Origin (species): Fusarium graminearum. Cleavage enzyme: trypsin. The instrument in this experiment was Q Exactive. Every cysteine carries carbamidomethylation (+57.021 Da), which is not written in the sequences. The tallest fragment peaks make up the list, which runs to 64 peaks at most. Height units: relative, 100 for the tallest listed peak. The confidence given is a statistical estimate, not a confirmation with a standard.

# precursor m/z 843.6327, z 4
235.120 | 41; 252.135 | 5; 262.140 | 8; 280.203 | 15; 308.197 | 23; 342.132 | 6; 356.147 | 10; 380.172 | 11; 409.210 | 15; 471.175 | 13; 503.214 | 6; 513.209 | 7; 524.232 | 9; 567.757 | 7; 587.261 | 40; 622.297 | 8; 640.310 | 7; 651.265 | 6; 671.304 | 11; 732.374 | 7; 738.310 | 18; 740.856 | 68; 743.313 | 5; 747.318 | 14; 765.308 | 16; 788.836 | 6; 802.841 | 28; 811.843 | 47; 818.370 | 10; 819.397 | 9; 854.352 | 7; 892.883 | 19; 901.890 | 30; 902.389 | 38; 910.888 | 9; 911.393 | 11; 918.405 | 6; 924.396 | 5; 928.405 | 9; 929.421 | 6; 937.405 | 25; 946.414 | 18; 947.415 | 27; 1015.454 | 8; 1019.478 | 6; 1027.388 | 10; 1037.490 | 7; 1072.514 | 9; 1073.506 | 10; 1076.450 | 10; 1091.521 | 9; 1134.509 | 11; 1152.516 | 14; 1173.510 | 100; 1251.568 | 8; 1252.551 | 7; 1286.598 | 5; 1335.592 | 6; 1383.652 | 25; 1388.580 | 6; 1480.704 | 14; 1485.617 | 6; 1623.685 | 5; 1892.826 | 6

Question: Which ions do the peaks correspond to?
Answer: [(262.140, "y2 +DK"), (409.210, "y3 +F"), (524.232, "y4 +D"), (671.304, "y5 +F"), (818.370, "y6 +F"), (947.415, "y7 +E"), (1076.450, "y8 +E"), (1173.510, "y9 +P"), (587.261, "y9 2+"), (1286.598, "y10 +I"), (1383.652, "y11 +P"), (1480.704, "y12 +P"), (740.856, "y12 2+"), (235.120, "b2 +HP"), (640.310, "b5 +YLE"), (1037.490, "b8 +PYH"), (1152.516, "b9 +D"), (747.318, "b12 2+ +PED"), (811.843, "b13 2+ +E"), (910.888, "b15 2+ +PT"), (946.414, "b16 2+ +A"), (380.172, "b3-H2O"), (622.297, "b5-H2O"), (1019.478, "b8-H2O"), (1134.509, "b9-H2O"), (567.757, "b9-H2O 2+"), (738.310, "b12-H2O 2+"), (802.841, "b13-H2O 2+"), (901.890, "b15-H2O 2+"), (937.405, "b16-H2O 2+"), (308.197, "int PPI"), (342.132, "int DPE"), (356.147, "int PEE"), (471.175, "int PEDE"), (503.214, "int PEEF"), (513.209, "int PYHD"), (765.308, "int PEEFFD"), (902.389, "b15-H2O 2+ isotope"), (911.393, "b15 2+ isotope")]

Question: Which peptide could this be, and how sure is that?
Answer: HPYLEPYHDPEDEPTAPPIPEEFFDFDK
ID confidence: secure, 99%
Next best: none close

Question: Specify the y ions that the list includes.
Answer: y2, y3, y4, y5, y6, y7, y8, y9, y10, y11 and y12.

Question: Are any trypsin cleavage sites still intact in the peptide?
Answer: Missed cleavages: none.

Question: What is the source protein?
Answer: Mitogen-activated protein kinase (pmk1, Q8X1A2, Gibberella zeae), residues 308 to 335; it is shared, with other genes numbering 1.